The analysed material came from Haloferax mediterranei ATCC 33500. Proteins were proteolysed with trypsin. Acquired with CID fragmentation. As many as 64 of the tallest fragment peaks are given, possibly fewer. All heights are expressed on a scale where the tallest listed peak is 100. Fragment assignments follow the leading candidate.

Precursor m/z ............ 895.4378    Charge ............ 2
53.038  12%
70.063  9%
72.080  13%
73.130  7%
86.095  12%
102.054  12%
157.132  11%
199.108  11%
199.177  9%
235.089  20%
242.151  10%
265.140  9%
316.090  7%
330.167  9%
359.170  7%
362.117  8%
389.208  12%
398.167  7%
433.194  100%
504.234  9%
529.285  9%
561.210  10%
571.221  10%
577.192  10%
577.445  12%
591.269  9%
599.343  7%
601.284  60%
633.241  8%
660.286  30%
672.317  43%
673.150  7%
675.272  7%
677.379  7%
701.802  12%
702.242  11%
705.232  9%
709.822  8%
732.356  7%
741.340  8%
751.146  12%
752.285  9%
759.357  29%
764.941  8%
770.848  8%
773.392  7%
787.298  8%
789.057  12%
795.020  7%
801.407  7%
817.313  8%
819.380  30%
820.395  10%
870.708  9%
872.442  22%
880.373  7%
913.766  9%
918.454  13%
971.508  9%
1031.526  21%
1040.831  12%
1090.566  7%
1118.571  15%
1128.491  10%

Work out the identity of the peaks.
235.089 [y2 +SE], 433.194 [y4 +PT], 504.234 [y5 +A], 601.284 [y6 +P], 672.317 [y7 +A], 819.380 [y8 +F], 918.454 [y9 +V], 1031.526 [y10 +L], 660.286 [b7], 759.357 [b8 +V], 872.442 [b9 +L], 971.508 [b10 +V], 1118.571 [b11 +F], 741.340 [b8-H2O], 199.108 [internal PT], 70.063 [imm P], 72.080 [imm V], 86.095 [imm L/I], 102.054 [imm E]

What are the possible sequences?
- AVDDSTAVLVFAPAPTSE, probable

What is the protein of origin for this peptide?
Cupin (HFX_2181, I3R6L0), residues 85 to 102.

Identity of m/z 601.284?
m/z 601.284 corresponds to y6, i.e. the last 6 residues (PAPTSE), charge 1+.

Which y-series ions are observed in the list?
y2, y4, y5, y6, y7, y8, y9 and y10.